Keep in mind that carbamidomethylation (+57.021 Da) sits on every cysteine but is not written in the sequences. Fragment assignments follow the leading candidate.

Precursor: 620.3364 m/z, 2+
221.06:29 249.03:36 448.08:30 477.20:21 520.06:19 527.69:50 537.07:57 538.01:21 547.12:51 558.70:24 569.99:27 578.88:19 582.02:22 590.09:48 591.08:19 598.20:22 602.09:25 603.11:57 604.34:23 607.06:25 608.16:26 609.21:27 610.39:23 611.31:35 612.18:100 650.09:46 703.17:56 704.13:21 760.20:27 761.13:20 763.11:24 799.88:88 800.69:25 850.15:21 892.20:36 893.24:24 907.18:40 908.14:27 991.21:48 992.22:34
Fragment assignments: y4 537.07; y5 650.09; y6 763.11; y7 892.20; y8 991.21; y9++ 569.99; b2 249.03; b4 477.20; b5 590.09; b6 703.17; b7 850.15; y4-NH3 520.06; a2 221.06; precursor-H2O++ 611.31; y4 13C 538.01; b5 13C 591.08; b6 13C 704.13; y7 13C 893.24; y8 13C 992.22
Proposed peptide: TFVEIIFENK, probability 99%
PTMs: none
Chemical formula: C59H90N12O17
Theoretical neutral mass: 1238.6547 Da
Precursor error: +2.9 ppm
Intensity explained: 45%
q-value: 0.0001
Precursor neutral mass: 1238.658 Da

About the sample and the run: The proteins were cleaved with trypsin. Fragmentation: CID. Low-resolution MS/MS; allow 0.5 m/z on fragment masses.